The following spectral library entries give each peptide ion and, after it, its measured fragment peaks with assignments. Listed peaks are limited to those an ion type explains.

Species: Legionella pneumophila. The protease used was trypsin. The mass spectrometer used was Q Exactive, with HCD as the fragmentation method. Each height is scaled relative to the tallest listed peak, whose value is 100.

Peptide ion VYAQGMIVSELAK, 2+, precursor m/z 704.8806
101.071 12 Q immonium
129.102 15 y1-H2O
136.076 87 Y immonium
147.113 12 y1
185.165 19 int. IV-CO
200.103 17 int. AQ
201.123 6 y2-NH3
207.112 6 int. YA-CO
213.160 15 int. IV
218.150 12 y2
235.108 44 int. YA
235.144 100 a2
257.124 8 int. AQG
263.139 83 b2
331.234 8 y3
334.176 14 b3
363.166 7 int. YAQ
401.220 5 int. GMIV
460.276 6 y4
547.308 29 y5
646.376 33 y6
759.461 27 y7
890.500 16 y8
947.523 66 y9
1058.555 16 y10-NH3
1075.581 16 y10
1146.618 45 y11
Probability: 99%

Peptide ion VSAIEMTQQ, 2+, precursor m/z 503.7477
101.071 23 Q immonium
102.055 6 E immonium
104.053 9 M immonium
129.066 7 y1-H2O
130.050 68 y1-NH3
147.076 100 y1
157.134 11 int. AI-CO
159.113 22 a2
169.097 20 b2-H2O
185.128 8 int. AI
187.108 19 b2
212.103 8 int. TQ-H2O
215.085 5 int. MT-H2O
230.113 35 int. TQ
233.095 7 int. MT
240.134 46 b3-H2O
243.134 18 int. IE
257.124 28 y2-H2O
258.108 35 y2-NH3
258.145 23 b3
261.090 7 int. EM
272.160 9 int. SAI
275.135 15 y2
314.171 9 int. AIE
343.143 7 int. MTQ-H2O
343.234 15 a4
359.156 18 y3-NH3
361.153 6 int. MTQ
371.228 9 b4
376.183 13 y3
401.203 17 int. SAIE
490.196 5 y4-NH3
500.271 9 b5
Probability: 99%

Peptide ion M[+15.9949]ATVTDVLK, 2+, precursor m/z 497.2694
129.103 31 y1-H2O
130.087 23 y1-NH3
147.113 51 y1
155.082 35 b2-CH4SO
173.092 14 int. AT
173.129 8 int. TV-CO
183.113 8 int. TV-H2O
191.085 100 a2
201.124 12 int. TV
219.080 74 b2
242.187 4 y2-H2O
256.130 10 b3-CH4SO
260.197 33 y2
302.117 11 b3-H2O
316.151 17 int. VTD
320.128 9 b3
359.266 26 y3
379.227 6 y7-H2O++
401.186 5 b4-H2O
415.220 6 int. VTDV
417.199 10 int. TVTD
429.235 5 int. TDVL
465.270 22 precursor-CH4SO++
474.293 14 y4
571.273 9 b6-CH4SO
575.341 58 y5
670.343 13 b7-CH4SO
674.410 40 y6
716.332 6 b7-H2O
757.446 21 y7-H2O
775.458 68 y7
846.496 22 y8
Probability: 99%

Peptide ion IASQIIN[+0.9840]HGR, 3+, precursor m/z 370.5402
101.071 40 Q immonium
110.072 7 H immonium
131.082 6 int. AS-CO
141.066 5 int. AS-H2O
157.134 58 a2
159.076 8 int. AS
175.119 13 y1
185.103 4 y3++
185.128 36 b2
198.087 7 int. SQ-H2O
199.180 11 int. II-CO
214.155 7 int. QI-CO
216.098 89 int. SQ
227.175 3 int. II
232.140 22 y2
242.150 4 int. QI
242.617 8 y4++
269.124 16 int. ASQ-H2O
287.135 21 int. ASQ
299.159 4 y5++
329.182 16 int. SQI
352.172 3 y3-NH3
372.224 5 a4
382.208 7 b4-H2O
400.219 16 b4
411.215 8 y7-NH3++
466.216 6 y4-H2O
467.200 6 y4-NH3
484.226 100 y4
489.759 5 y9-H2O++
597.310 84 y5
710.394 48 y6
821.426 4 y7-NH3
838.453 3 y7
Probability: 99%

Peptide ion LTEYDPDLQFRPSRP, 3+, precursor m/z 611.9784
101.072 1 Q immonium
102.056 4 E immonium
116.071 1 y1
120.081 4 F immonium
136.076 6 Y immonium
185.093 2 int. PS
187.145 22 a2
197.129 19 b2-H2O
203.103 8 int. TE-CO
213.087 5 int. DP
215.139 16 b2
231.098 8 int. TE
279.098 2 int. YD
326.172 9 b3-H2O
344.182 2 b3
394.162 1 int. TEY
454.230 1 int. PDLQ
456.258 5 y4
500.789 26 y8++
509.189 1 int. TEYD
549.297 5 y9-H2O++
558.303 8 y9++
598.317 4 y10-NH3++
606.829 100 y10++
664.343 10 y11++
742.402 2 y6-NH3
745.875 20 y12++
757.401 1 int. PDLQFR
801.390 4 y13-H2O++
801.892 4 y13-H2O++ isotope
810.396 22 y13++
860.920 9 y14++
870.461 2 y7-NH3
1195.623 2 y10-NH3
Probability: 99%